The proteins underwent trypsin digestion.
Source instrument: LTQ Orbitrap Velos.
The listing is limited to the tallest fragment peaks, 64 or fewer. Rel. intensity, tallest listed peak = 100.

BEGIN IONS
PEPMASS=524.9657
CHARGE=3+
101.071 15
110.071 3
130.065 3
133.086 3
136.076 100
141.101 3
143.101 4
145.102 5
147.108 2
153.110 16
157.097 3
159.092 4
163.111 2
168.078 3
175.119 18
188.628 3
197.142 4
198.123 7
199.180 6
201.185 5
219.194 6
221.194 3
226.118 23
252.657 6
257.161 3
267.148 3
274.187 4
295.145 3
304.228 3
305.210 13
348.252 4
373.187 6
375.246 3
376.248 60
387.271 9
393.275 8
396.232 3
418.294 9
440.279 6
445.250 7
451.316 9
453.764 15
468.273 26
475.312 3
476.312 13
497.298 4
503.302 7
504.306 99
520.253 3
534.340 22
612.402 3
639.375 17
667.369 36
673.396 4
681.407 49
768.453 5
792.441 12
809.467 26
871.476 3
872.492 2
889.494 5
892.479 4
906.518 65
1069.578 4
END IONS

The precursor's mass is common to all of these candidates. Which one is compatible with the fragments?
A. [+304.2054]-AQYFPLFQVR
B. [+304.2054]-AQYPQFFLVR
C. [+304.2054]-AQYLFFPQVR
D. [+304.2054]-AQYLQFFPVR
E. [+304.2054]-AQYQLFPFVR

Answer B: [+304.2054]-AQYPQFFLVR. The counts of b and y ions that match are 8 for A, 13 for B, 8 for C, 8 for D and 8 for E.

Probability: 99%
Peak identities:
ion	m/z
immonium Q	101.071
immonium Y	136.076
y1	175.119
int PQ-CO	198.123
int PQ	226.118
y2-NH3	257.161
int FF-CO	267.148
y2	274.187
int FF	295.145
intact tag	305.210
a1	348.252
int PQF	373.187
b1	376.248
y3	387.271
y7-NH3++	445.250
y7++	453.764
a2	476.312
b2	504.306
int PQFF	520.253
y4	534.340
a3	639.375
b3	667.369
y5	681.407
y6-NH3	792.441
y6	809.467
y7-NH3	889.494
b5	892.479
y7	906.518
y8	1069.578